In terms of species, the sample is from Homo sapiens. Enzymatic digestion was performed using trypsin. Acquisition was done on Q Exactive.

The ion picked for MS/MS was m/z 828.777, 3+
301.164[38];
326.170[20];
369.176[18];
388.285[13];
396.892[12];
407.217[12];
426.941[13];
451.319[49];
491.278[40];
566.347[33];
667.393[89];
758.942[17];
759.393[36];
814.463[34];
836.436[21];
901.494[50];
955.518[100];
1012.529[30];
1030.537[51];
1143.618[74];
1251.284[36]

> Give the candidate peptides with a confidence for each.
[+304.2071]-ADPNGPVEGTVIESFTDK[+304.2071] - 0.99

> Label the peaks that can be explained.
int PVE 326.170, y1 451.319, b2 491.278, y2 566.347, y3 667.393, b5 759.393, y4 814.463, y5 901.494, b7 955.518, y6-H2O 1012.529, y6 1030.537, y7 1143.618

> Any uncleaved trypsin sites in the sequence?
Zero.

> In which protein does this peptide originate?
Translation initiation factor IF-2, mitochondrial (MTIF2, P46199), residues 349 to 366.

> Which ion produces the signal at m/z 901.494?
The ion at m/z 901.494 is y5, corresponding to the last 5 residues (SFTDK), charge 1+.

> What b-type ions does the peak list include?
b2, b5 and b7.